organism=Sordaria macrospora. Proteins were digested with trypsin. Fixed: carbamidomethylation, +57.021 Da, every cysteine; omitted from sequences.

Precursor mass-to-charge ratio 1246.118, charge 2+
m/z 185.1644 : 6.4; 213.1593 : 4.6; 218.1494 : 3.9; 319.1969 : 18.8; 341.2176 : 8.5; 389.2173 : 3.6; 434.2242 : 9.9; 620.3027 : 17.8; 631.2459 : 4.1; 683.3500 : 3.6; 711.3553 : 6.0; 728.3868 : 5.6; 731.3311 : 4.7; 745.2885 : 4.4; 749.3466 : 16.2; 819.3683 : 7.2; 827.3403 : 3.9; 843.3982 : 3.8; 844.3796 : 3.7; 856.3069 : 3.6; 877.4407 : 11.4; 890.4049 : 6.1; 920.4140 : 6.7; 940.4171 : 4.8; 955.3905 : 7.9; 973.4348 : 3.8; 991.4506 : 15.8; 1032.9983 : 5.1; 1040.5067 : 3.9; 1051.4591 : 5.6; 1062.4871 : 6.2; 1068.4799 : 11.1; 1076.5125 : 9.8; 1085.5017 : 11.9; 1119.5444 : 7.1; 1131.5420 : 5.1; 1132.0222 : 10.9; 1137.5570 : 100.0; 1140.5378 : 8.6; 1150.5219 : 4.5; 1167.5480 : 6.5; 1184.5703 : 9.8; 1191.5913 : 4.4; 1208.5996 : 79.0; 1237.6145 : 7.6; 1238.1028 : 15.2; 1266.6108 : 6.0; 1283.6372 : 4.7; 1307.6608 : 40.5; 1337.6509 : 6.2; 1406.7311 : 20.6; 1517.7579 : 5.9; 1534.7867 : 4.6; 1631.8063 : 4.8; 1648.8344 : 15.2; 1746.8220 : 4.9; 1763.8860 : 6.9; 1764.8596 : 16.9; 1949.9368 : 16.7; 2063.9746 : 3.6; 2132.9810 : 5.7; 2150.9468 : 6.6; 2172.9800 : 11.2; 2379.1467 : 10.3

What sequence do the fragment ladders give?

Precursor at m/z 1246.118 and 2+, hence neutral mass 2490.221 Da.

y series read C-terminus first; origin at water plus a proton (19.018):
y2 218.1494: +199.1316 = a gap that may be A + K (this step gives no order)
y3 319.1969: +101.0475 = T
y4 434.2242: +115.0273 = D
y5 620.3027: +186.0785 = W
y6 749.3466: +129.0439 = E
y7 877.4407: +128.0941 = K
y8 1040.5067: +163.0660 = Y
y9 1137.5570: +97.0503 = P
y10 1208.5996: +71.0426 = A
y11 1307.6608: +99.0612 = V
y12 1406.7311: +99.0703 = V
y13 1534.7867: +128.0556 = Q
y14 1648.8344: +114.0477 = N
y16 1949.9368: +301.1024 = a gap that may be D + W (this step gives no order)
y17 2063.9746: +114.0378 = N
Interval from the last y ion to the full peptide (MH+): 427.25 = an unresolved gap

The b series goes from the N-terminus, and its starting value is a proton (1.007):
b2 213.1593: +212.1520 = a gap that may be L/I + V (this step gives no order)
b3 341.2176: +128.0583 = Q
b ion 843.3982: +502.1806 = an unresolved gap
b ion 1085.5017: +242.1035 = a gap that may be N + Q (this step gives no order)
b ion 1184.5703: +99.0686 = V
b ion 1283.6372: +99.0669 = V

Given the precursor mass, the b ion at 341.2176 and the y ion at 2063.9746 break bonds that are 87.04 apart: S

Combined: [gap 212.1520]QSN[gap 301.1024]NQVVAPYKEWDT[gap 199.1316]. These steps give only the mass of each gap.

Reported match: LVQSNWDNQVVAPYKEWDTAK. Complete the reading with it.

- LV: calculated 212.152, observed 212.1520
- WD: calculated 301.106, observed 301.1024
- AK: calculated 199.132, observed 199.1316
Peptide mass: 2490.218 Da (calculated).

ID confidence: confident, 99%
Assigned peaks: 1137.5570 (y_9), 1208.5996 (y_10), 1307.6608 (y_11), 1406.7311 (y_12), 319.1969 (y_3), 620.3027 (y_5), 1949.9368 (y_16), 749.3466 (y_6), 1648.8344 (y_14), 1085.5017 (b_9), 877.4407 (y_7), 1068.4799 (b_9-NH3), 434.2242 (y_4), 1184.5703 (b_10), 341.2176 (b_3), 819.3683 (int(PYKEWD)), 1119.5444 (y_9-H2O), 1167.5480 (b_10-NH3), 185.1644 (a_2), 1337.6509 (b_12-NH3), 1266.6108 (b_11-NH3), 1517.7579 (y_13-NH3), 1746.8220 (y_15-NH3), 940.4171 (b_8-NH3), 1631.8063 (y_14-NH3), 731.3311 (y_6-H2O), 1283.6372 (b_11), 213.1593 (b_2), 1534.7867 (y_13), 218.1494 (y_2), 1040.5067 (y_8), 843.3982 (b_7), 2063.9746 (y_17), 389.2173 (int(PYK))